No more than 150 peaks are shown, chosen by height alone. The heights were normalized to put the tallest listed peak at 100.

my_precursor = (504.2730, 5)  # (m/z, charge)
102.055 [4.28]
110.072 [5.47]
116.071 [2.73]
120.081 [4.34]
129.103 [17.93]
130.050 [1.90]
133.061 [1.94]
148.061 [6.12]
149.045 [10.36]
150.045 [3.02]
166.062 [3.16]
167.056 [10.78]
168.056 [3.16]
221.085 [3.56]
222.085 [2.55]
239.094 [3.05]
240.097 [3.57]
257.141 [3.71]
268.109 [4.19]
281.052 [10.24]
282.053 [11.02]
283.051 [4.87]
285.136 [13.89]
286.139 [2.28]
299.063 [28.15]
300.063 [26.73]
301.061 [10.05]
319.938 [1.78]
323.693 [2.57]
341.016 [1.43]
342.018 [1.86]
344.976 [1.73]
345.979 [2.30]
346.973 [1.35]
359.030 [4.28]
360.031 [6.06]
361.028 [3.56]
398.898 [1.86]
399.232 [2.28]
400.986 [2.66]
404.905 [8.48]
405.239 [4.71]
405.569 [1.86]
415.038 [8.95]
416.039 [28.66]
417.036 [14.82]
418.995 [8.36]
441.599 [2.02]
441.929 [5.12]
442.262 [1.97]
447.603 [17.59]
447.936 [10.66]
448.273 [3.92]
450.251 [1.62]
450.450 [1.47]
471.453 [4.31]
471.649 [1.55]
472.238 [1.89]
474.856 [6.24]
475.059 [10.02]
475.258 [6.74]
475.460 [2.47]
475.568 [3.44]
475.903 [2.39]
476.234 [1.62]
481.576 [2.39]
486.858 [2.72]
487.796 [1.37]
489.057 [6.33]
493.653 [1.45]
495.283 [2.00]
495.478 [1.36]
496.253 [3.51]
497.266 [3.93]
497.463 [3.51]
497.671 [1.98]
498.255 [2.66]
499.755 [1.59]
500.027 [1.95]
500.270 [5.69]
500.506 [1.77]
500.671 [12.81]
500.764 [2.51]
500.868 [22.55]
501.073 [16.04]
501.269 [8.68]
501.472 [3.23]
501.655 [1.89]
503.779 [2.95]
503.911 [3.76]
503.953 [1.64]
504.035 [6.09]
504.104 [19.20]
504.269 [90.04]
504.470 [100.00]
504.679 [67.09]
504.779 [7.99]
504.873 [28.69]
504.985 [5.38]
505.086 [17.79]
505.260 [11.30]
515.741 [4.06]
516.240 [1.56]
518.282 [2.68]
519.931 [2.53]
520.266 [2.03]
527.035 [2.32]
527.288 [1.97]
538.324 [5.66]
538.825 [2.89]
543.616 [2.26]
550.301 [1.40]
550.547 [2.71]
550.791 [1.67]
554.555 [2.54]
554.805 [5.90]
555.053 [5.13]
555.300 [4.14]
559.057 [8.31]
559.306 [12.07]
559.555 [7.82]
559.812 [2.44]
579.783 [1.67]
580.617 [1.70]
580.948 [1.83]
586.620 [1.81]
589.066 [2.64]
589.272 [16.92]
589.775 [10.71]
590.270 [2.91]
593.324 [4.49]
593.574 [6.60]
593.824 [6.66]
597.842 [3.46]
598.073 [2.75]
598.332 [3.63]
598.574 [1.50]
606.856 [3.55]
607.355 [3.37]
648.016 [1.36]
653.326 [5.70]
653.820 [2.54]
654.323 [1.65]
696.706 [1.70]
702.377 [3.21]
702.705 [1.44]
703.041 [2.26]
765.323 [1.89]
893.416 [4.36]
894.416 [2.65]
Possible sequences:
1. FHKYSGREGDKHTLSKKELKE - 90%
Mods: none
Theoretical neutral mass: 2516.3136 Da
Error: +6.0 ppm
Protein's organism: Homo sapiens
Order not shown by the fragments: S5-D10, L14-K16, E18-K20
Fragment assignments: y1 148.061, y4 518.282, y5 2+ 323.693, y8 2+ 487.796, y9 2+ 538.324, y10 2+ 606.856, y10 3+ 404.905, y11 3+ 447.603, y17 3+ 648.016, y18 3+ 702.377, y20 5+ 474.856, b2 285.136, b10 2+ 589.272, b11 2+ 653.326, b12 3+ 481.576, y1-H2O 130.050, y4-H2O 500.270, y10-H2O 2+ 597.842, y10-NH3 2+ 598.332, a2 257.141, prec-H2O 5+ 500.671, prec-NH3 5+ 500.868, prec 5+ 504.269, imm(E) 102.055, imm(H) 110.072, imm(F) 120.081, b2 isotope 286.139, y10 3+ isotope 405.239, y11 3+ isotope 447.936, y11 3+ 2nd isotope 448.273, y20 5+ isotope 475.059, y20 5+ 2nd isotope 475.258, y20 5+ 3rd isotope 475.460, prec-NH3 5+ isotope 501.073, prec-NH3 5+ 2nd isotope 501.269, prec-NH3 5+ 3rd isotope 501.472, prec 5+ isotope 504.470, y9 2+ isotope 538.825, b10 2+ isotope 589.775, y10 2+ isotope 607.355, y18 3+ isotope 702.705, y18 3+ 2nd isotope 703.041

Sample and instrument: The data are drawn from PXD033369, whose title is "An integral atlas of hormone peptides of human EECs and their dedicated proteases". Derived from Homo sapiens. Sample details: genotype: wild type. Note that the peptides were measured with no protease digestion. Instrument of acquisition: Orbitrap Exploris 480.